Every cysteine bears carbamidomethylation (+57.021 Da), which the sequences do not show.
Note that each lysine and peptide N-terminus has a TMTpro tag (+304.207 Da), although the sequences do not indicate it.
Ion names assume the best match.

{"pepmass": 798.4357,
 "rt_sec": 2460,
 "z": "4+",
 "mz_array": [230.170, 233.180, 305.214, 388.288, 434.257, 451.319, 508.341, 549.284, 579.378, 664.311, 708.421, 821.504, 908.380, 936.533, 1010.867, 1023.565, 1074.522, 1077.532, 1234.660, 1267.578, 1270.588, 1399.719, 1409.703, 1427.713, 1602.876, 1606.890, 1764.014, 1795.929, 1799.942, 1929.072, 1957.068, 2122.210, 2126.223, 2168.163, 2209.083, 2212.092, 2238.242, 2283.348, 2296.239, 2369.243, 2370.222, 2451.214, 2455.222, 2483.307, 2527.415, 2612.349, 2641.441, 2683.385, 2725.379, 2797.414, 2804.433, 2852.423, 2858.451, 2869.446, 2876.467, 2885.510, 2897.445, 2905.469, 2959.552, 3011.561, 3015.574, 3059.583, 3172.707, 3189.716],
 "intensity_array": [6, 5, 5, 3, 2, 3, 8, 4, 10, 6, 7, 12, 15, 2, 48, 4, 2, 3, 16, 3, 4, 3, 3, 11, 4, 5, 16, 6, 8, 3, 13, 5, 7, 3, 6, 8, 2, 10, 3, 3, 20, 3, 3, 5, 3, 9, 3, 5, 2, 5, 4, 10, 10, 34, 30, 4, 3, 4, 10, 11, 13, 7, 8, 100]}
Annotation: 305.214 [cleaved tag], 434.257 [b1], 451.319 [y1], 508.341 [y2], 549.284 [b2], 579.378 [y3], 664.311 [b3], 708.421 [y4], 821.504 [y5], 908.380 [b5], 936.533 [y6], 1023.565 [y7], 1234.660 [y9], 1399.719 [a7], 1409.703 [b7-H2O], 1427.713 [b7], 1764.014 [y11], 1929.072 [a9], 1957.068 [b9], 2168.163 [b11], 2283.348 [y13], 2370.222 [b13], 2483.307 [b14], 2527.415 [y15], 2612.349 [b15], 2683.385 [b16]
Potential peptides:
1. EDDEDSKPKPNSDLEAGK 99%
Formula: C112[13C]28H228N26[15N]8O48
Precursor error: -0.3 ppm
Share of listed intensity explained: 33%
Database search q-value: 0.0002
Neutral mass: 3189.714 Da

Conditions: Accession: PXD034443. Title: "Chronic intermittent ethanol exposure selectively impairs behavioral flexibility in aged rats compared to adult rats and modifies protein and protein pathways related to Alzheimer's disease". Sample: Rattus norvegicus. Protease used: trypsin. Acquired on Q Exactive HF.